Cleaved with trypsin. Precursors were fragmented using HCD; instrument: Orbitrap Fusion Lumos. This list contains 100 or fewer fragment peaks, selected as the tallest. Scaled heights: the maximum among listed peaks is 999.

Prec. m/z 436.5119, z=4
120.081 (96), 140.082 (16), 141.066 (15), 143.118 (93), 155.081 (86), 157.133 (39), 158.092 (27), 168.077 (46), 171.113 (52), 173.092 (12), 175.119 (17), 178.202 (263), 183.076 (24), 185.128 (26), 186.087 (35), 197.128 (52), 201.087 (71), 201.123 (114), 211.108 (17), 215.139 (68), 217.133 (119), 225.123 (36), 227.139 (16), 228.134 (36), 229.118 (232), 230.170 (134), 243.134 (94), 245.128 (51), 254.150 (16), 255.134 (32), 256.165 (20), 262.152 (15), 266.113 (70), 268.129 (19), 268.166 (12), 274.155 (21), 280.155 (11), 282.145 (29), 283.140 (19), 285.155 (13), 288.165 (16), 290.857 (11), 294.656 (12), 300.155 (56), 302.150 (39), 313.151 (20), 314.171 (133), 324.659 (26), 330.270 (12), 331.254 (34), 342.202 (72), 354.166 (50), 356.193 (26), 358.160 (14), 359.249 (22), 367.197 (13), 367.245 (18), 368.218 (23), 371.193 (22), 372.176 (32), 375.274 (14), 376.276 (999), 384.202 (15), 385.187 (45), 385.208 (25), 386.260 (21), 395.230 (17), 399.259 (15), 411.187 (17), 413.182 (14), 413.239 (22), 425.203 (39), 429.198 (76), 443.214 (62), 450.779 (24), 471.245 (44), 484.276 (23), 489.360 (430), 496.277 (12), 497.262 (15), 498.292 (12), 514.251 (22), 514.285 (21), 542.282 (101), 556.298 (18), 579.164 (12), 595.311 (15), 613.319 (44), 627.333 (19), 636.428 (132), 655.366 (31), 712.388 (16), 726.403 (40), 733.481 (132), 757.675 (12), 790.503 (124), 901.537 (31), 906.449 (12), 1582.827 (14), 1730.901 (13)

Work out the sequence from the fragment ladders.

The precursor appears at m/z 436.5119 with charge 4+; its neutral mass is 1742.018 Da.

From the C-terminus, the y series, with water plus one proton (19.018) as its origin:
y1 376.276: +357.258 = K(+229.16)
y2 489.360: +113.084 = L/I
y3 636.428: +147.068 = F
y4 733.481: +97.053 = P
y5 790.503: +57.022 = G
MH+ - last y ion: 952.52 = a stretch that the mass alone does not identify

From the N-terminus, the b series, with one proton (1.007) as its origin:
b2 229.118: +228.111 = a gap (could be D + L/I, or E + V, or M + P, in either order)
b3 342.202: +113.084 = L/I
b4 471.245: +129.043 = E
b5 542.282: +71.037 = A
b6 655.366: +113.084 = L/I
b7 726.403: +71.037 = A

From b 726.403, y 790.503 and the neutral mass: 227.13 = a gap (could be A + R, or L/I + N, or Q + V, in either order)

These steps get as far as <gap 228.111>LEALA<gap 227.13>GPFLK[+229.1629], leaving the gaps open. Leu and Ile weigh the same, so both are written L.

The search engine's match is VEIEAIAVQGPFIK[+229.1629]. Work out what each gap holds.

228.111 = VE (calculated 228.111)
227.13 = VQ (calculated 227.127)
Whole peptide: calculated 1742.018 Da, measured 1742.018.

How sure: secure, 99%
Fragment ions:
imm F	120.081
int. AV-CO	143.118
int. GP	155.081
int. AI-CO	157.133
int. QG-CO	158.092
int. AV	171.113
int. EA-CO	173.092
int. EA-H2O	183.076
int. AI	185.128
int. QG	186.087
int. EA	201.087
a2	201.123
b2-H2O	211.108
int. EI-CO	215.139
int. PF-CO	217.133
int. EI-H2O	225.123
int. VQ	228.134
b2	229.118
tag ion	230.170
int. EI	243.134
int. PF	245.128
int. AIA	256.165
int. QGP	283.140
int. VQG	285.155
int. GPF	302.150
int. IEA	314.171
b3	342.202
int. EIE-H2O	354.166
int. AVQG	356.193
y1-NH3	359.249
y4^2	367.245
int. EIE	372.176
y1	376.276
int. EAIA	385.208
int. EIEA	443.214
b4	471.245
y2	489.360
a5	514.285
b5	542.282
y3	636.428
b6	655.366
b7	726.403
y4	733.481
y5	790.503
y6-NH3	901.537